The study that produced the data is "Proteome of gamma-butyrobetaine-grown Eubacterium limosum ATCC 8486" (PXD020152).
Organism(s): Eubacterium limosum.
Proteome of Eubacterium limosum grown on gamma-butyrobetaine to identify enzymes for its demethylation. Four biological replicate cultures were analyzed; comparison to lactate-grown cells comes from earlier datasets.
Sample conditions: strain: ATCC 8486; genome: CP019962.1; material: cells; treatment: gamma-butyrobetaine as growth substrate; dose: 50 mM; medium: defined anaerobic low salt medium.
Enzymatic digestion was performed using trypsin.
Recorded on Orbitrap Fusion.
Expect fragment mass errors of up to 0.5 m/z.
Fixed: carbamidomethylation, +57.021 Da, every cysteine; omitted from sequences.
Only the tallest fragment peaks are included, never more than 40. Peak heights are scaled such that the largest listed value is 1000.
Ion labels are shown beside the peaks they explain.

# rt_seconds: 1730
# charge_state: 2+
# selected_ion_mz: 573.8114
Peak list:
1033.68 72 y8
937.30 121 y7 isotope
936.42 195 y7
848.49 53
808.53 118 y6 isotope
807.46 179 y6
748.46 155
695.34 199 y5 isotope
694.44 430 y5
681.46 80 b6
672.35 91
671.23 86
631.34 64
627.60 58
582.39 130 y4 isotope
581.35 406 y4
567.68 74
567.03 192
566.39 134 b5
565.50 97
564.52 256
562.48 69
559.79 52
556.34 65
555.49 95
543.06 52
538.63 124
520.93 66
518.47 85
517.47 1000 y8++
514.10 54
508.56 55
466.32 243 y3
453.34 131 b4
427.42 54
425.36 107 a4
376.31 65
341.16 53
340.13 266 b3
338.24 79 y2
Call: LPEILN[Deamidated]QYR
Estimated confidence: confident, 98%
PTMs: deamidation on N6
Precursor error: +0.2 ppm
Measured neutral mass: 1145.608 Da
Residues whose order the peaks leave open: Y8-R9